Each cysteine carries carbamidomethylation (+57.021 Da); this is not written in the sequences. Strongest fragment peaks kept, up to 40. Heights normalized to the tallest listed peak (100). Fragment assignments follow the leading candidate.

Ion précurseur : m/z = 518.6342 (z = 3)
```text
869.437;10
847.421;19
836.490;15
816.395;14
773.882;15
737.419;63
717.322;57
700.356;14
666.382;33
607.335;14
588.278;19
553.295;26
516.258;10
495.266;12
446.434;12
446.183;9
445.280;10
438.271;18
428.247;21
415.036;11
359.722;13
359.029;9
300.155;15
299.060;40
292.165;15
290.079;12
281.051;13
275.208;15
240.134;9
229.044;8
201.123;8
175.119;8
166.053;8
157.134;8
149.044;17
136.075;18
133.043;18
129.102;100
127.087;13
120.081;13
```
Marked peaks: 136.075: imm(Y), 495.266: y(4)
Proposed sequence: KARNYLLSLPHKN
Probability correct: 0.60
Further peaks fit a co-eluting peptide: KEAVCEVALDYKK [z=3] - 275.208: y(2), 428.247: b(4), 438.271: y(3), 553.295: y(4), 588.278: b(5), 666.382: y(5), 717.322: b(6), 737.419: y(6), 816.395: b(7), 836.490: y(7)

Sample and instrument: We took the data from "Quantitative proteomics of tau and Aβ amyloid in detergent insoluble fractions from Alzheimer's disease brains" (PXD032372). Species of origin: Homo sapiens. Sample details: material: frontal cortex; clinical group: Alzheimer's disease. Digestion protease: Lys-N. The peptide ions were fragmented by HCD; the mass spectrometer was Orbitrap Eclipse.